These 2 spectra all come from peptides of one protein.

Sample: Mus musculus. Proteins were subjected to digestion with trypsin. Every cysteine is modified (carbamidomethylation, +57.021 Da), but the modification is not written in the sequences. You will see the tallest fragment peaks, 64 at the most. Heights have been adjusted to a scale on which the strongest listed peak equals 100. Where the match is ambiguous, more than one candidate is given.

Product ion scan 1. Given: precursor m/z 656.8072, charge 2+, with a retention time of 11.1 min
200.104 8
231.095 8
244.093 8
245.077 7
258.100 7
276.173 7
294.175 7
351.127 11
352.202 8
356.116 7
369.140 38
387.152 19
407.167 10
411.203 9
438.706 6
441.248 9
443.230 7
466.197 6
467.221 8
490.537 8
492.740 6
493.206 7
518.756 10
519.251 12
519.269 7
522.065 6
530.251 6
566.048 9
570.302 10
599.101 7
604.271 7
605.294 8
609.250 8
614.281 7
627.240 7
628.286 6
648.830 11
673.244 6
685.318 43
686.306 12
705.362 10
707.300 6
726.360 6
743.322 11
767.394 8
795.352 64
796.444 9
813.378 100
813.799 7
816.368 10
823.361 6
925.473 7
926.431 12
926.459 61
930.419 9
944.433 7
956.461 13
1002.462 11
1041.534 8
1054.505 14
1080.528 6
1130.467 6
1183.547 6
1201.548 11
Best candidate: EEQIQDEFFK
Conf.: very strong, 99%
Could also be: none close
Interpreted peaks: 441.248 (y(3)) | 570.302 (y(4)) | 685.318 (y(5)) | 813.378 (y(6)) | 926.459 (y(7)) | 1054.505 (y(8)) | 1183.547 (y(9)) | 387.152 (b(3)) | 628.286 (b(5)) | 743.322 (b(6)) | 795.352 (y(6)-H2O) | 518.756 (y(8)-H2O^2) | 519.251 (y(8)-NH3^2) | 369.140 (b(3)-H2O) | 231.095 (a(2)) | 244.093 (int. QD) | 245.077 (int. DE)

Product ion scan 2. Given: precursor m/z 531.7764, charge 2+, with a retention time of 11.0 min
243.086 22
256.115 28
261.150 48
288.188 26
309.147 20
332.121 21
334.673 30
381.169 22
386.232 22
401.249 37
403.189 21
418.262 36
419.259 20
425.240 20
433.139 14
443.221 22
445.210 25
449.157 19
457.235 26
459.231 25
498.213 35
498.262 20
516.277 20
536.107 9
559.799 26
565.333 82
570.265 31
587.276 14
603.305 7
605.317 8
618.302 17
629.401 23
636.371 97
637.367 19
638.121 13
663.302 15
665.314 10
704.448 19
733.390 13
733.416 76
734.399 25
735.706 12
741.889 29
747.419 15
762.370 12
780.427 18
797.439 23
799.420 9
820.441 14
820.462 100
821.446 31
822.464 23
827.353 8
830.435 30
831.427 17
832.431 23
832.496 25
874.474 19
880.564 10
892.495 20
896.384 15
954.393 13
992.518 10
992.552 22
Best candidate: (ac)-AESPAFLSAK
Conf.: very strong, 99%
Could also be: none close
Interpreted peaks: 418.262 (y(4)) | 565.333 (y(5)) | 636.371 (y(6)) | 733.416 (y(7)) | 820.462 (y(8)) | 498.213 (b(5)) | 516.277 (int. PAFLS)

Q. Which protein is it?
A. Damage-control phosphatase ARMT1 (Armt1, A6H630).

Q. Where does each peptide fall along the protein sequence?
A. AESPAFLSAK (2-11), EEQIQDEFFK (173-182).

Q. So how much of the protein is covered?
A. 5%, that is 20 of 439 residues.